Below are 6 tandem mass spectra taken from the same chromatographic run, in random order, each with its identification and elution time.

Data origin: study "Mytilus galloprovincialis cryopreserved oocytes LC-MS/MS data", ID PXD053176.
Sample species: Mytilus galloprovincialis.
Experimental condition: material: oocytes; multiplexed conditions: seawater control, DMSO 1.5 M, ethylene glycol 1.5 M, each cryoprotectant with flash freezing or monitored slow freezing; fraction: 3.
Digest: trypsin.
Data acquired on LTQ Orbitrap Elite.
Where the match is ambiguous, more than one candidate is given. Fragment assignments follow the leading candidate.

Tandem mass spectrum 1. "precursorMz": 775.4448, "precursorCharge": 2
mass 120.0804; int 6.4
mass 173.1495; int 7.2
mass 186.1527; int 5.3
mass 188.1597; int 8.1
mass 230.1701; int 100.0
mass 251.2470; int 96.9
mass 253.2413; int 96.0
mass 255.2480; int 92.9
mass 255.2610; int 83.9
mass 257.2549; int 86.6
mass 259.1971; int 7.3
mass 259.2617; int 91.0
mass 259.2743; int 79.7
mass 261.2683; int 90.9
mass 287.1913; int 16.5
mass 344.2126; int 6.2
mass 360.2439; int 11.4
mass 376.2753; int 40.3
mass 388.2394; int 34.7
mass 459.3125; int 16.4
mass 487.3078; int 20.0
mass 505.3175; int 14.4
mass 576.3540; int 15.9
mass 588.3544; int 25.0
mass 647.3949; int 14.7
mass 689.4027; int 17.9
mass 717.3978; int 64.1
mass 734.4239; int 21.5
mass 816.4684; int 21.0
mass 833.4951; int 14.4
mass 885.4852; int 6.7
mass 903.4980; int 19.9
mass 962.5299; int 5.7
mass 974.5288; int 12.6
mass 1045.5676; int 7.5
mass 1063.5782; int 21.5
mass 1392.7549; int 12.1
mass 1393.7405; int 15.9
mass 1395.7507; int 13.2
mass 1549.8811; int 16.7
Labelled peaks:
376.2753  y_1+
505.3175  y_2+
576.3540  y_3+
647.3949  y_4+
734.4239  y_5+
833.4951  y_6+
962.5299  y_7+
1063.5782  y_8+
287.1913  b_1+
388.2394  b_2+
487.3078  b_3+
588.3544  b_4+
717.3978  b_5+
816.4684  b_6+
903.4980  b_7+
974.5288  b_8+
1045.5676  b_9+
885.4852  b_7-H2O+
259.1971  a_1+
360.2439  a_2+
459.3125  a_3+
689.4027  a_5+
1549.8811  prec+
230.1701  cleaved tag
What it could be: {"(+229.16)-GTVTEVSAAEK(+229.16)": 0.99}
RT (min): 82.4

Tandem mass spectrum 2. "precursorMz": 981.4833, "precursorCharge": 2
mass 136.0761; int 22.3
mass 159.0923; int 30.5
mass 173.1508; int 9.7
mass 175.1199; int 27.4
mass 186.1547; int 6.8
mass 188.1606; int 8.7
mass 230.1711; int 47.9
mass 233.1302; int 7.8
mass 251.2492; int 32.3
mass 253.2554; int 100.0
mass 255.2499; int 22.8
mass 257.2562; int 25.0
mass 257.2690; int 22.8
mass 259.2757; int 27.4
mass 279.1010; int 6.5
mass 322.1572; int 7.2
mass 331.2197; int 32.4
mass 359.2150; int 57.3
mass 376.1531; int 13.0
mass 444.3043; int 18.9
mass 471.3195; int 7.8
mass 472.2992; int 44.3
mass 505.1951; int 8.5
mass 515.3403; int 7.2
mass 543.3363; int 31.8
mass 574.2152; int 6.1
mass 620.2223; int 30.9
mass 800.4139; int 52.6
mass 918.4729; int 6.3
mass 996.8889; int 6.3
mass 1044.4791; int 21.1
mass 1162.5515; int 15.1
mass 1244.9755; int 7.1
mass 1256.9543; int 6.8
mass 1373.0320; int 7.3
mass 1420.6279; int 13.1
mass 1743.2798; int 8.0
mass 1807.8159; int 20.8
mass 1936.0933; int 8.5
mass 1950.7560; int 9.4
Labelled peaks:
175.1199  y_1+
800.4139  y_5+
1044.4791  y_7+
359.2150  b_1+
472.2992  b_2+
543.3363  b_3+
918.4729  b_6+
1162.5515  b_8+
331.2197  a_1+
444.3043  a_2+
515.3403  a_3+
279.1010  int(YD)
376.1531  int(PYD)
505.1951  int(PYDE)
620.2223  int(PYDED)
136.0761  Y immonium
159.0923  W immonium
230.1711  cleaved tag
What it could be: {"(+229.16)-ELAPYDEDWYYIR": 0.90}
RT (min): 154.6

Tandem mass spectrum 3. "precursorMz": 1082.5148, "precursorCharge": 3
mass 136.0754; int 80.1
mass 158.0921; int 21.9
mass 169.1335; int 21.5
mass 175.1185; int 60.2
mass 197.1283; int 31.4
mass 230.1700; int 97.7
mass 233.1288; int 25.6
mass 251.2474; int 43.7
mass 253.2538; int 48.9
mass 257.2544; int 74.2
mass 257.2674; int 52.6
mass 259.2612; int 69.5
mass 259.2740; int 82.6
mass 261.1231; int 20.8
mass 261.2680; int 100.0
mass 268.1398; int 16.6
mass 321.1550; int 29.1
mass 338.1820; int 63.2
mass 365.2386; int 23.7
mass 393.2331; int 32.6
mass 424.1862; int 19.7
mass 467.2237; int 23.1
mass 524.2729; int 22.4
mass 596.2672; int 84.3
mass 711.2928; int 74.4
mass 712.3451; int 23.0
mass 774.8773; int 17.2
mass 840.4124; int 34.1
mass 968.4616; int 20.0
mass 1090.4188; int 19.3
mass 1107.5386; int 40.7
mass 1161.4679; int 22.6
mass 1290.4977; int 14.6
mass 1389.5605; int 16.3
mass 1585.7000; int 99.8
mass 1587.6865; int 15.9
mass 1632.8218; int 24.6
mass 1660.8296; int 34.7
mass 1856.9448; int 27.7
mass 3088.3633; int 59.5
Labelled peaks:
175.1185  y_1+
338.1820  y_2+
467.2237  y_3+
596.2672  y_4+
711.2928  y_5+
1090.4188  y_8+
1161.4679  y_9+
1290.4977  y_10+
1585.7000  y_13+
393.2331  b_1+
524.2729  b_2+
712.3451  b_4+
840.4124  b_5+
968.4616  b_6+
1660.8296  b_11+
1856.9448  b_13+
158.0921  y_1-NH3+
321.1550  y_2-NH3+
1107.5386  b_7-NH3+
365.2386  a_1+
169.1335  int(PV-CO)
197.1283  int(PV)
233.1288  int(PY-CO)
261.1231  int(PY)
424.1862  int(PYY)
136.0754  Y immonium
230.1700  cleaved tag
What it could be: {"(+229.16)-YMSTQQRPYYLPVVEATYDDEEYR": 0.99}
RT (min): 142.2

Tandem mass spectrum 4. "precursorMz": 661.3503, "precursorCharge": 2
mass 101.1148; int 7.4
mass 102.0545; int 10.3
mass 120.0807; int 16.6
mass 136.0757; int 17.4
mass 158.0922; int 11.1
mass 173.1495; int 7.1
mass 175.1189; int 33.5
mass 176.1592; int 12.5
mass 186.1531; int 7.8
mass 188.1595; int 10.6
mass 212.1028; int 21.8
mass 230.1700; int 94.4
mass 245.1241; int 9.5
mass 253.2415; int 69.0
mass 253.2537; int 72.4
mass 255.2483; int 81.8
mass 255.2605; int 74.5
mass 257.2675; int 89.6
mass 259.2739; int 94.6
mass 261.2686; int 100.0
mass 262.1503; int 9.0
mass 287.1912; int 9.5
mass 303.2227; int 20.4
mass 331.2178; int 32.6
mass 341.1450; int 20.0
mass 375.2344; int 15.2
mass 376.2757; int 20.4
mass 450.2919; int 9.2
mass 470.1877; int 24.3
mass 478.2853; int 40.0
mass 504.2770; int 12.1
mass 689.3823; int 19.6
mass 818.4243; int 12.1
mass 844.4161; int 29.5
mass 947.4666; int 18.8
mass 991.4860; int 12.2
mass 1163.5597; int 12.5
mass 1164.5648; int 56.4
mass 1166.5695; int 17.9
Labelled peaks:
175.1189  y_1+
262.1503  y_2+
375.2344  y_3+
504.2770  y_4+
844.4161  y_7+
991.4860  y_8+
331.2178  b_1+
478.2853  b_2+
689.3823  b_4+
818.4243  b_5+
947.4666  b_6+
158.0922  y_1-NH3+
245.1241  y_2-NH3+
303.2227  a_1+
450.2919  a_2+
341.1450  int(PNE)
470.1877  int(PNEE)
102.0545  E immonium
120.0807  F immonium
230.1700  cleaved tag
What it could be: {"(+229.16)-TFPNEELSR": 0.99}
RT (min): 91.2

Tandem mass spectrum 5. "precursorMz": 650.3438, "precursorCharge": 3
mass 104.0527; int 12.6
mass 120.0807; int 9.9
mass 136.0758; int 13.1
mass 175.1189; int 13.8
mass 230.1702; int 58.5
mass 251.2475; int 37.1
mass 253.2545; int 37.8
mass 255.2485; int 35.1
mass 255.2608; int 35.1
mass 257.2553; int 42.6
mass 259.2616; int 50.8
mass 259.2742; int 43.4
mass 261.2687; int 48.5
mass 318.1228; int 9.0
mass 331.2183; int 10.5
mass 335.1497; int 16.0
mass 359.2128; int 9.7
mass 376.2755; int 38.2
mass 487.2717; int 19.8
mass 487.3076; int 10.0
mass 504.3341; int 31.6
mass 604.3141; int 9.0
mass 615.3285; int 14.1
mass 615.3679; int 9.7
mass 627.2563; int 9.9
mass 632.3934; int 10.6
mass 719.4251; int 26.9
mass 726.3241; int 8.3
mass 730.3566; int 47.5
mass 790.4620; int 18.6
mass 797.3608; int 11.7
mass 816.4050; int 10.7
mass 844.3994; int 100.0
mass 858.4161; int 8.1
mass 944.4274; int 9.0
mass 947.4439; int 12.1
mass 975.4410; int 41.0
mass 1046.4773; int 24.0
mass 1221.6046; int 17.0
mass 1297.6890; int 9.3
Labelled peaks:
376.2755  y_1+
504.3341  y_2+
632.3934  y_3+
719.4251  y_4+
790.4620  y_5+
359.2128  b_1+
487.2717  b_2+
615.3285  b_3+
730.3566  b_4+
844.3994  b_5+
975.4410  b_6+
1046.4773  b_7+
487.3076  y_2-NH3+
615.3679  y_3-NH3+
331.2183  a_1+
816.4050  a_5+
947.4439  a_6+
104.0527  M immonium
230.1702  cleaved tag
What it could be: {"(+229.16)-EQQDNMALASQQK(+229.16)": 0.99}
RT (min): 83.4

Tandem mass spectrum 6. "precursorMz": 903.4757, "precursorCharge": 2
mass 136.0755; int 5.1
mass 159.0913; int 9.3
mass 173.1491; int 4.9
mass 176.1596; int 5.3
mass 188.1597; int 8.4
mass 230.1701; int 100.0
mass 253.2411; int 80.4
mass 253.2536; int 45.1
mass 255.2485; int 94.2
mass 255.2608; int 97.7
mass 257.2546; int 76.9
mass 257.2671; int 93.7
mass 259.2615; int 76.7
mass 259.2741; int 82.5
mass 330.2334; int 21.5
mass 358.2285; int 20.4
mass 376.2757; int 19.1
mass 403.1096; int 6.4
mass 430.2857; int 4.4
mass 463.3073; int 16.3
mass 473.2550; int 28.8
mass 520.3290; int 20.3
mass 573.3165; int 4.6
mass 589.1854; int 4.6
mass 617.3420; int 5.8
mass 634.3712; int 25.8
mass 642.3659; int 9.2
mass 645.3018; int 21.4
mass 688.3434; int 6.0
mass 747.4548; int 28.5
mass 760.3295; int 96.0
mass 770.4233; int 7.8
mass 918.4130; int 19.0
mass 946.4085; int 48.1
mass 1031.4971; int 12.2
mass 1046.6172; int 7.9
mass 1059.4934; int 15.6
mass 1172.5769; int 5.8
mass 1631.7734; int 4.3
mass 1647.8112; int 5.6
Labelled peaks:
376.2757  y_1+
463.3073  y_2+
520.3290  y_3+
634.3712  y_4+
747.4548  y_5+
1046.6172  y_7+
358.2285  b_1+
473.2550  b_2+
645.3018  b_4+
760.3295  b_5+
946.4085  b_6+
1059.4934  b_7+
1172.5769  b_8+
617.3420  y_4-NH3+
330.2334  a_1+
918.4130  a_6+
1031.4971  a_7+
403.1096  int(DGDD)
159.0913  W immonium
230.1701  cleaved tag
What it could be: {"(+229.16)-QDGDDWILNGSK(+229.16)": 0.99}
RT (min): 125.5